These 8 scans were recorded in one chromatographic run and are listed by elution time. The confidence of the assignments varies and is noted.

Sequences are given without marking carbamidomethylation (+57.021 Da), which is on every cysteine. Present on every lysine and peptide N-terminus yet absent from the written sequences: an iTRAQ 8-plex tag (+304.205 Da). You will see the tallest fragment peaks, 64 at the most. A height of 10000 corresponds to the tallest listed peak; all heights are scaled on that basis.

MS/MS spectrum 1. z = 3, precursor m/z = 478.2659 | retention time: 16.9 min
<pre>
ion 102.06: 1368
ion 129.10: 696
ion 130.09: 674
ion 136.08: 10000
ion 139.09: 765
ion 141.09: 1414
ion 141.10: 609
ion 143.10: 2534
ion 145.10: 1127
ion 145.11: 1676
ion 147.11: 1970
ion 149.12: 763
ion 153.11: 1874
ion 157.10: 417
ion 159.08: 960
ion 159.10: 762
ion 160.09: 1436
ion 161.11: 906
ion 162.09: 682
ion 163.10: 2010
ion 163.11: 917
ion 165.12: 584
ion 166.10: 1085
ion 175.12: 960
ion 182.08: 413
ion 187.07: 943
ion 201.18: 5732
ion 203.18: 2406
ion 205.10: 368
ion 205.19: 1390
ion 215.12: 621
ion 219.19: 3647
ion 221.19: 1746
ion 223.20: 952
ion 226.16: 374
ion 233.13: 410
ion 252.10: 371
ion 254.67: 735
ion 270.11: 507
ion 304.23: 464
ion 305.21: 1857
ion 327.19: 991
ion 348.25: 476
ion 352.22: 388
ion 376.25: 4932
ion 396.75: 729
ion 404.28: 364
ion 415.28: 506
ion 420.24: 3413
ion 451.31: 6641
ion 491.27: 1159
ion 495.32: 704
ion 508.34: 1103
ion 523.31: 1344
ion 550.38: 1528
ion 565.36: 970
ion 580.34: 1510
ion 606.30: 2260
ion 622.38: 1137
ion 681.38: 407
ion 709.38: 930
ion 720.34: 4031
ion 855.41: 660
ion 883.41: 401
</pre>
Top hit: DAN(deam)NYVK
Match confidence: 95%
Organism: Microcystis aeruginosa; Order taken from the database: none
Fragment matches: y(1) +K 451.31, y(1)^2+ 226.16, y(2) +V 550.38, b(1) +D 420.24, b(2) +A 491.27, b(3) +N(deam) 606.30, b(4) +N 720.34, b(5) +Y 883.41, a(5) 855.41, imm. Y 136.08, cleaved tag 305.21

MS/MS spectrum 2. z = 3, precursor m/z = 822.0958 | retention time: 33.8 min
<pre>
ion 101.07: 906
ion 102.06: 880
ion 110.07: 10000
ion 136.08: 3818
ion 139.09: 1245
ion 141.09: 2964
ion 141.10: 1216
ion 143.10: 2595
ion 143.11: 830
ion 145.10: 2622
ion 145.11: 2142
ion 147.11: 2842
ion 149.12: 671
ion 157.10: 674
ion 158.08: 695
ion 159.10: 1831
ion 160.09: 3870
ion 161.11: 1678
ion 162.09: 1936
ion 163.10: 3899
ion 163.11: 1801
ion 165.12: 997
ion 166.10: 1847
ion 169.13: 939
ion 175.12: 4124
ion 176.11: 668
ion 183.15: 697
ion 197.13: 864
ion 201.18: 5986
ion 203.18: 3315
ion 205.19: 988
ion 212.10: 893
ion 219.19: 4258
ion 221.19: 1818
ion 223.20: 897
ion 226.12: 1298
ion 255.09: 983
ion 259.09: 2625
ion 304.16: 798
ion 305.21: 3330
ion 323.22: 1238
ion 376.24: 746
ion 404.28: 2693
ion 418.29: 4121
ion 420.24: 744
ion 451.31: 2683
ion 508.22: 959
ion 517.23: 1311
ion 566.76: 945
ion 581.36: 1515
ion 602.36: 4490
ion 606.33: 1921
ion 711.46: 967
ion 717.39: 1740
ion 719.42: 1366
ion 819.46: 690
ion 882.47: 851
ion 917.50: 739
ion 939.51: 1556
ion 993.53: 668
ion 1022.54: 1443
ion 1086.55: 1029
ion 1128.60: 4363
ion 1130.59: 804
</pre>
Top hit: VSDLYGM(ox)IHPNSLN(deam)NLTVR
Match confidence: 98%
Organism: Microcystis aeruginosa; Order taken from the database: S2-D3, I8-H9, P10-N11, S12-L13, N15-V18
Fragment matches: y(1) +R 175.12, y(5) 602.36, y(6) +N(deam) 717.39, y(8) +SL 917.50, y(10) +PN 1128.60, b(1) +V 404.28, b(3) +SD 606.33, b(4) +L 719.42, b(5) +Y 882.47, b(6) +G 939.51, b(7) +M(ox) 1086.55, b(7)-64 1022.54, imm. H 110.07, imm. Y 136.08

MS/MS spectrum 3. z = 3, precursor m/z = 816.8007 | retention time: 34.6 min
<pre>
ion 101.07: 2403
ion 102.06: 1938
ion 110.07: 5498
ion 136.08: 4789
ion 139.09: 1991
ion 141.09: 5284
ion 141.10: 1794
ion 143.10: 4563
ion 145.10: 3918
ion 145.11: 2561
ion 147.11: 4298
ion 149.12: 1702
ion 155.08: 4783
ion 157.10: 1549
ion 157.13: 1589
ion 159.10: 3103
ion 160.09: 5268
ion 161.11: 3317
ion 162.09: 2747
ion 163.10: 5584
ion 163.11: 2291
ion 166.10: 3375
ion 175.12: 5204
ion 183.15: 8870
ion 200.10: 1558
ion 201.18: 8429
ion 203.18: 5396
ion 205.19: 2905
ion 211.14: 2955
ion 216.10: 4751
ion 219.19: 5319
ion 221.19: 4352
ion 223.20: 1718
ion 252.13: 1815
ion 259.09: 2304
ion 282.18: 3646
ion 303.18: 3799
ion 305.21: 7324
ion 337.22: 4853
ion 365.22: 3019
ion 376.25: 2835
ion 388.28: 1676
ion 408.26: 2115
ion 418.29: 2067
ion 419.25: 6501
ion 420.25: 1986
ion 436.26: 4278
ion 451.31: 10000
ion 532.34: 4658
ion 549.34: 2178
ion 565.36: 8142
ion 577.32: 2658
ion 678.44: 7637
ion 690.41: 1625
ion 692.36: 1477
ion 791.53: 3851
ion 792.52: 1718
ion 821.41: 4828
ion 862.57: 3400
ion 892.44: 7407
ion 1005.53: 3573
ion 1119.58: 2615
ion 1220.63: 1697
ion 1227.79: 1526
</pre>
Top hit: NICEAINTPGPIAIINK via the M+2 peak
Match confidence: 99%
Organism: Microcystis aeruginosa; Order taken from the database: P9-I12
Fragment matches: y(1) +K 451.31, y(2) +N 565.36, y(3) +I 678.44, y(4) +I 791.53, y(5) +A 862.57, b(1) +N 419.25, b(2) +I 532.34, b(3) +C 692.36, b(4) +E 821.41, b(5) +A 892.44, b(6) +I 1005.53, b(7) +N 1119.58, b(8) +T 1220.63, int. PGP 252.13, int. PIA 282.18, int. PGPI 365.22, int. PGPIA 436.26, int. PGPIAI 549.34, imm. E 102.06, cleaved tag 305.21

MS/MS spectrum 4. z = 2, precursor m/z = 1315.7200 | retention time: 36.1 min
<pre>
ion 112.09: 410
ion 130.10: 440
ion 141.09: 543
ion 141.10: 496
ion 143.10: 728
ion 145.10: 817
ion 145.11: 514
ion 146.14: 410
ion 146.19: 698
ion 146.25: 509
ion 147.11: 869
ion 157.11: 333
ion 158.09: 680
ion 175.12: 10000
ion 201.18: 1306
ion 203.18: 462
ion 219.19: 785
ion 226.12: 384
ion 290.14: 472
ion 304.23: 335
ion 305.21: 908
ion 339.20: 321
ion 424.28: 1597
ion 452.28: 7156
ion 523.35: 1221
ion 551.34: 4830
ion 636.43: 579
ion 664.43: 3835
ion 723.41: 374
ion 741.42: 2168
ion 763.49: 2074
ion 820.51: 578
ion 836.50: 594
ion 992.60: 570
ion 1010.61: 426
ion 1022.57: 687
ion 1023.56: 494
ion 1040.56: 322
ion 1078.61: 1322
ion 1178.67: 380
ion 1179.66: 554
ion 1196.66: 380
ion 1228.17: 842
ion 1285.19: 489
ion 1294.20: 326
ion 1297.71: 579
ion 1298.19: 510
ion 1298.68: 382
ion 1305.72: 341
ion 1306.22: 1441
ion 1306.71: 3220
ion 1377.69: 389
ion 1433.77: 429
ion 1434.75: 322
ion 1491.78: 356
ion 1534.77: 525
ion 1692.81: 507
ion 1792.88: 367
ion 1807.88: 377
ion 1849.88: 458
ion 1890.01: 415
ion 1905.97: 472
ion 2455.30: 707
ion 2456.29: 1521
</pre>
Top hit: FVLVGSGNPEEGELRPQLLDR via the M+1 peak
Match confidence: 99%
Organism: Microcystis aeruginosa; Order taken from the database: S6-N8, P9-E11, G12-E13, L14-R15, P16-L19
Fragment matches: y(1) +R 175.12, y(2) +D 290.14, y(6) 741.42, y(8) +LR 1010.61, y(10) +GE 1196.66, b(1) +F 452.28, b(2) +V 551.34, b(3) +L 664.43, b(4) +V 763.49, b(5) +G 820.51, b(8) +SGN 1078.61, b(11) +PEE 1433.77, b(20) 2455.30, b(20)^2+ 1228.17, y(1)-18 157.11, y(1)-17 158.09, y(6)-18 723.41, y(8)-18 992.60, y(10)-18 1178.67, y(10)-17 1179.66, y(13)-17 1534.77, y(16)-17 1792.88, y(17)-17 1849.88, a(1) 424.28, a(2) 523.35, a(3) 636.43, prec-18^2+ 1306.22, prec-17^2+ 1306.71, int. PQ 226.12, imm. R-17 112.09, b(20) isotope 2456.29

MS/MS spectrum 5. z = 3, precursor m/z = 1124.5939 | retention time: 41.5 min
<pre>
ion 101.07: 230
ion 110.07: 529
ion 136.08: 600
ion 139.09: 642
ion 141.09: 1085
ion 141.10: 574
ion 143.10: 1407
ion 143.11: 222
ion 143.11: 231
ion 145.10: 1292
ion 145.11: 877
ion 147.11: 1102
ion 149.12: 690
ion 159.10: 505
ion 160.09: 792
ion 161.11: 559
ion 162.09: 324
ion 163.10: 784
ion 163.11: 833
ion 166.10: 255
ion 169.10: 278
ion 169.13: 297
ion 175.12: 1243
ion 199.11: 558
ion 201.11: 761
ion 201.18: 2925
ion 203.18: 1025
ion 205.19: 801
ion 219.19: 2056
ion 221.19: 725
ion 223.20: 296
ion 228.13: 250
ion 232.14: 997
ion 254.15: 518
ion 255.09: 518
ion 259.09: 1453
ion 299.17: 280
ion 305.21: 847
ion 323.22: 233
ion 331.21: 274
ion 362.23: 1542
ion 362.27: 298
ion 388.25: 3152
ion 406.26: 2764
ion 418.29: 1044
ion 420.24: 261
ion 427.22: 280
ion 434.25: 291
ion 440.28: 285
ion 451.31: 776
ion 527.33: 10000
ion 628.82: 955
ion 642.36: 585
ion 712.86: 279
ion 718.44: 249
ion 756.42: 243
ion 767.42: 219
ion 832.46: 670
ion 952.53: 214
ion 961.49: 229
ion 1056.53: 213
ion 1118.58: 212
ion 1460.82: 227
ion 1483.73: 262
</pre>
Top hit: TPTLDEFGSNLTQMASEGKLDPVVGR via the M+1 peak
Match confidence: 70%
Other candidates: TPTLDEFGSN(deam)LTQMASEGKLDPVVGR (15%); TPTLDEFGSNLTQ(deam)MASEGKLDPVVGR (5%)
Organism: Microcystis aeruginosa
Fragment matches for the leading candidate: y(1) +R 175.12, y(2) +G 232.14, y(3) +V 331.21, y(5) +PV 527.33, y(6) +D 642.36, y(11) 1460.82, b(1) +T 406.26, b(5) 832.46, prec-17^3+ 1118.58, int. PTLD 427.22, int. GKLD 718.44, imm. Q 101.07

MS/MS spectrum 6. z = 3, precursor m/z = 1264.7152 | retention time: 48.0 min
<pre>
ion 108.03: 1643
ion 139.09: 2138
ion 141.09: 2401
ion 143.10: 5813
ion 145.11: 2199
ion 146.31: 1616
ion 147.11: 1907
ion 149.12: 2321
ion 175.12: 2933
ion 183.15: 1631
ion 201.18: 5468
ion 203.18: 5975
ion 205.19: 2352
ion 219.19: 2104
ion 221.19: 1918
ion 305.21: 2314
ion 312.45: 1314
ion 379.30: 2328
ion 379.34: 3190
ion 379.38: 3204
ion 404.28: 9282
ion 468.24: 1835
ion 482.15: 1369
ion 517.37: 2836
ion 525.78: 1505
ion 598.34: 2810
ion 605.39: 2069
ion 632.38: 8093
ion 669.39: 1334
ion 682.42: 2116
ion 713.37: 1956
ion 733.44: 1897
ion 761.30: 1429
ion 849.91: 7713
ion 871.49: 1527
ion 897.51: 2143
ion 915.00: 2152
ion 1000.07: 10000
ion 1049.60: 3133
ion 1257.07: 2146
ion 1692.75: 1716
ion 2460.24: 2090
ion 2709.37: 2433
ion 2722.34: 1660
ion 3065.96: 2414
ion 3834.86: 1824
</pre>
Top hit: VLN(deam)GLKETYNSLGVPISSTVQAIQAM(ox)K via the M+1 peak
Match confidence: 80%
Other candidates: VLN(deam)GLKETYNSLGVPISSTVQAIQ(deam)AM(ox)K (5%); none of these (15%)
Organism: Microcystis aeruginosa
Fragment matches for the leading candidate: y(2) +M(ox)K 598.34, y(3) +A 669.39, b(1) +V 404.28, b(2) +L 517.37, b(3) +N(deam) 632.38, b(7)^2+ 682.42, b(10)^2+ +TYN 871.49, b(11)^2+ +S 915.00, b(13)^2+ +LG 1000.07, b(14)^2+ +V 1049.60, y(4)-64 733.44, cleaved tag 305.21

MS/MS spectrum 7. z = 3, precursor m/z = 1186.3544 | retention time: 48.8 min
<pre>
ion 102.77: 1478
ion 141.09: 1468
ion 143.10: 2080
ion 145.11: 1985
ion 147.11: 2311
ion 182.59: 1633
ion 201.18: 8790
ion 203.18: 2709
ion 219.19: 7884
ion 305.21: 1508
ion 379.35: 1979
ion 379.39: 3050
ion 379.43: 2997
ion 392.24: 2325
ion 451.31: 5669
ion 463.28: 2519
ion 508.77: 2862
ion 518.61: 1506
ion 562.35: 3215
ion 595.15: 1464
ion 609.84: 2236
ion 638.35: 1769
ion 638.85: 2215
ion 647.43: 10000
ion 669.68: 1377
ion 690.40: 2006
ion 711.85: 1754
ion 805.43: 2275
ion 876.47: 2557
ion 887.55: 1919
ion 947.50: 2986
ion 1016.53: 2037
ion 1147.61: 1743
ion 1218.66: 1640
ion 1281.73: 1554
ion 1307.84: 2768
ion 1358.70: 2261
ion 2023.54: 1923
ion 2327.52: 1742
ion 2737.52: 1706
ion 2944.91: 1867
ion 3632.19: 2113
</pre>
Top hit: SAVQN(deam)AASIAGM(ox)VLTTEALVVEKPVK via the M+1 peak
Match confidence: 90%
Organism: Microcystis aeruginosa; Order taken from the database: S8-I9, G11-V20, V21-K23, P24-V25
Fragment matches: y(1) +K 451.31, y(3) +PV 647.43, y(6) +VEK 1307.84, b(1) +S 392.24, b(2) +A 463.28, b(3) +V 562.35, b(4) +Q 690.40, b(5) +N(deam) 805.43, b(6) +A 876.47, b(7) +A 947.50, b(9) +SI 1147.61, b(10) +A 1218.66, b(8)-18 1016.53

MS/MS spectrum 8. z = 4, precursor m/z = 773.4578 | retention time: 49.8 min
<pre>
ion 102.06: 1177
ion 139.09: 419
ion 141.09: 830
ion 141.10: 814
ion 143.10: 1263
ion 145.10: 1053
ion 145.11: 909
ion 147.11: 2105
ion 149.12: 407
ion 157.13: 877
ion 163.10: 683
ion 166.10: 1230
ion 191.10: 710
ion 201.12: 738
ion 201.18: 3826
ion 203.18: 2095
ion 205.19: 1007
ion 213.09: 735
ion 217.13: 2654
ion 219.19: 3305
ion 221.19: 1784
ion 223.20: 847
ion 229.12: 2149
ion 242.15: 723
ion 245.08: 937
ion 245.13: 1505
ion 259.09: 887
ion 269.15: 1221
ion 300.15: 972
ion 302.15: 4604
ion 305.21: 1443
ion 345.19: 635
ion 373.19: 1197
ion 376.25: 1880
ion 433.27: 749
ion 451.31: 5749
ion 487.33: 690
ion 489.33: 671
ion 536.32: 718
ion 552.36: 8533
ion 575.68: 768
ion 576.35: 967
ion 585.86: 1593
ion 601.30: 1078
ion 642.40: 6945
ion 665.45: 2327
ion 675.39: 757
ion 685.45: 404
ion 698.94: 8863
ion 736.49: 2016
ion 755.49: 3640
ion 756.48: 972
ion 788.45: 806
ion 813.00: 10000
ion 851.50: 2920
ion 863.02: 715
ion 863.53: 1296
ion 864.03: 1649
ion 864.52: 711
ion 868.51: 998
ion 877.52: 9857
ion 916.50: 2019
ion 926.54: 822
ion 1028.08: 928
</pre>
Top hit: ALSIRPEVLILDEPFGALDAITK via the M+1 peak
Match confidence: 99%
Organism: Microcystis aeruginosa; Order taken from the database: I4-E7, P14-G16, A17-L18
Fragment matches: y(1) +K 451.31, y(2) +T 552.36, y(3) +I 665.45, y(4) +A 736.49, y(5) +D 851.50, b(1) +A 376.25, b(2) +L 489.33, b(3) +S 576.35, b(7)^2+ 536.32, b(8)^2+ +V 585.86, b(9)^2+ +L 642.40, b(10)^2+ +I 698.94, b(11)^2+ +L 755.49, b(12)^2+ +D 813.00, b(13)^2+ +E 877.52, b(16)^2+ +PFG 1028.08, b(13)-18^2+ 868.51, int. LS 201.12, int. PF-28 217.13, int. EV 229.12, int. GAL 242.15, int. DE 245.08, int. PF 245.13, int. ALD 300.15, int. PFG 302.15, int. PFGA 373.19, int. PFGALD 601.30, imm. E 102.06, cleaved tag 305.21

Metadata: The biological source of the sample is Microcystis aeruginosa. Sample conditions: strain: FACHB-905; material: cells; medium: BG-11 with varied phosphorus; time: 7 days; mixed conditions: phosphorus 5.4 mg/L (2 replicates), 0.054 mg/L (3 replicates), 0 mg/L (3 replicates); fraction: SCX fraction 9. Proteins were cut into peptides with trypsin. Fragmentation by HCD; spectra measured on Q Exactive HF.